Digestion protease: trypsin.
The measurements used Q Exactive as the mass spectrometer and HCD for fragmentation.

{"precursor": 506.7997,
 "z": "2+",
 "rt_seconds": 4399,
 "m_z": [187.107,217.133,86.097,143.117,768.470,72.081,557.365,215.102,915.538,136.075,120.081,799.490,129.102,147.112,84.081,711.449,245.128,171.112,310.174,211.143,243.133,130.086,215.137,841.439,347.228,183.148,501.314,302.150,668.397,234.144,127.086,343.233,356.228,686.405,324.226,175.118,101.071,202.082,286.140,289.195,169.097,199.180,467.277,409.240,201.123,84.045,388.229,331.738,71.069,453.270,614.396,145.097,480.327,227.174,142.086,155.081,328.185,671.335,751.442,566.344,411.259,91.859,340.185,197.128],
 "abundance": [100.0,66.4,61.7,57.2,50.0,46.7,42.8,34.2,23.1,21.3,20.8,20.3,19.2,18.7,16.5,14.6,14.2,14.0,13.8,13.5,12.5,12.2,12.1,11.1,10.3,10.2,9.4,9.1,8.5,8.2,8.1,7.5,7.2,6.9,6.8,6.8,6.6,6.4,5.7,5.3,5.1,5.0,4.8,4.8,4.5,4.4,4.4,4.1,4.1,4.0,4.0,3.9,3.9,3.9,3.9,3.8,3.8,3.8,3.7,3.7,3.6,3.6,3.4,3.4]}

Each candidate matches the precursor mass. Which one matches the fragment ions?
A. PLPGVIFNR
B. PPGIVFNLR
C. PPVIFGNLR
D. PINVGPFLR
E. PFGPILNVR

Candidate E: PFGPILNVR.

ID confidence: 99%
Peak identities: 72.081: Imm-V, 86.097: Imm-L/I, 120.081: Imm-F, 175.118: y1, 217.133: a2, 245.128: b2, 302.150: b3, 324.226: internal-PIL, 356.228: y6++, 388.229: y3, 501.314: y4, 614.396: y5, 711.449: y6, 751.442: y7-NH3, 768.470: y7, 915.538: y8